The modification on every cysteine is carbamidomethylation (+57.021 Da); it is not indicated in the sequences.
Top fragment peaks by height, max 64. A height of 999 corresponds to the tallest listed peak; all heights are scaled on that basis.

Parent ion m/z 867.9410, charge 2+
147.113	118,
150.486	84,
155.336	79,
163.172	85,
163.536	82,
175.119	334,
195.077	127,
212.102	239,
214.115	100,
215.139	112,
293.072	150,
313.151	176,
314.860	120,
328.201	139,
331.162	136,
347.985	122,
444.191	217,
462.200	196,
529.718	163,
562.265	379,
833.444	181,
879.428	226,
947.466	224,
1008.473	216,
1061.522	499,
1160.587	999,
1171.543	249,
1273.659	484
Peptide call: MTQTIVNNESSEILR
Assignment confidence: probable
Mods: none; Chemical formula: C71H123N21O27S; Monoisotopic mass: 1733.8618 Da; Precursor mass error: +3.3 ppm; Cleavages seen: 6 of 14; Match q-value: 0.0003; Protein's organism: Madurella mycetomatis; Measured neutral mass: 1733.867 Da; Order taken from the database: M1-T4, E9-L14
Explained peaks: 175.119 y1, 833.444 y7, 947.466 y8, 1061.522 y9, 1160.587 y10, 1273.659 y11, 462.200 b4, 444.191 b4-H2O, 215.139 TI internal, 313.151 TQT-H2O internal, 331.162 TQT internal

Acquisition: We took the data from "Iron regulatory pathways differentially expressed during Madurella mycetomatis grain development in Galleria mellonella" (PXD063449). Sampled organism(s): Madurella mycetomatis. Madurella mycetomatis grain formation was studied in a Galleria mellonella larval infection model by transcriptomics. The protein sample was treated with trypsin for digestion. Note that the data were acquired on Q Exactive with HCD fragmentation.